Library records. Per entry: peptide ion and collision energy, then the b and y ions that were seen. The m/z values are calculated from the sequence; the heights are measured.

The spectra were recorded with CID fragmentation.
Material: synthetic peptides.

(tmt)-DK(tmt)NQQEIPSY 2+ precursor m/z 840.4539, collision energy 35
269.1132 1 y2+
345.1971 4 b1+
366.1660 11 y3+
479.2500 2 y4+
536.8112 6 b5++
601.3325 78 b6++
657.8745 100 b7++
706.4009 6 b8++
736.3512 2 y6+
749.9169 21 b9++
816.4980 1 b3+
944.5566 1 b4+
1072.6151 2 b5+
1201.6577 6 b6+
1314.7418 28 b7+
1335.7106 2 y9+

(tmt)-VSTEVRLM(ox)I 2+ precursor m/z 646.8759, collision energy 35
279.1373 10 y2+
329.2386 77 b1+
388.7204 3 y6++
392.2214 6 y3+
416.2707 29 b2+
451.2689 71 b6++
507.8109 29 b7++
517.3184 52 b3+
548.3225 10 y4+
581.3286 84 b8++
745.4293 35 b5+
776.4335 6 y6+
877.4811 23 y7+
901.5305 13 b6+
964.5132 100 y8+

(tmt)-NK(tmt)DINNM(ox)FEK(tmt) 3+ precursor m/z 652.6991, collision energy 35
344.2131 1 b1+
351.2392 2 b2++
376.2757 21 y1+
400.2147 2 y4++
408.7526 100 b3++
457.2362 2 y5++
465.2946 18 b4++
505.3183 20 y2+
514.2576 3 y6++
522.3161 14 b5++
570.7997 3 y7++
579.3376 31 b6++
628.3131 2 y8++
726.3895 10 b8++
790.9108 17 b9++
799.4221 7 y4+
806.9421 2 y9++
816.4980 4 b3+
913.4651 5 y5+
929.5820 5 b4+
1027.5081 5 y6+
1043.6250 4 b5+
1140.5920 11 y7+
1157.6678 4 b6+
1255.6190 1 y8+

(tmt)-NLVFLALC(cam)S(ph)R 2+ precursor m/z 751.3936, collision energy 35
343.6382 3 y5++
344.2131 2 b1+
457.2972 3 b2+
473.7144 6 y7++
556.3656 5 b3+
615.2320 2 y4+
686.2692 3 y5+
703.4340 100 b4+
816.5181 4 b5+
887.5552 3 b6+
946.4216 3 y7+
1000.6393 2 b7+
1045.4900 1 y8+
1158.5741 1 y9+
1160.6699 5 b8+

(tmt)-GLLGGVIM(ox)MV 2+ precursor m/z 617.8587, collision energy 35
249.1267 23 y2+
396.1621 55 y3+
400.2757 6 b2+
509.2462 52 y4+
513.3598 23 b3+
570.3813 6 b4+
608.3146 74 y5+
627.4027 6 b5+
665.3361 6 y6+
722.3575 19 y7+
726.4711 68 b6+
835.4416 6 y8+
839.5552 94 b7+
986.5906 100 b8+
1117.6311 6 b9+

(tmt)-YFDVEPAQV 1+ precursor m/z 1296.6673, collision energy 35
393.2336 2 b1+
414.2347 1 y4+
540.3019 5 b2+
655.3289 44 b3+
754.3973 20 b4+
883.4399 100 b5+
904.4411 1 y8+
980.4927 4 b6+
1051.5298 13 b7+
1179.5884 29 b8+

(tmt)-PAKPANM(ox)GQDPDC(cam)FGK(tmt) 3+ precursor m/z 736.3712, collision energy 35
370.7018 2 y4++
376.2757 6 y1+
404.7476 1 b6++
433.2972 22 y2+
476.7416 22 y6++
478.2653 7 b7++
506.7760 2 b8++
526.3550 35 b3+
534.2551 7 y7++
570.8053 14 b9++
580.3656 17 y3+
598.2844 2 y8++
623.4078 4 b4+
626.7951 3 y9++
628.3188 100 b10++
676.8452 3 b11++
694.4449 14 b5+
700.3128 77 y10++
740.3962 12 y4+
757.3343 3 y11++
792.8528 1 y12++
808.4879 6 b6+
814.3740 5 b13++
841.3792 33 y13++
855.4232 8 y5+
887.9081 6 b14++
916.4189 3 b15++
952.4760 68 y6+
955.5233 3 b7+
1012.5447 2 b8+
1067.5029 12 y7+
1140.6033 2 b9+
1252.5830 2 y9+
1255.6302 9 b10+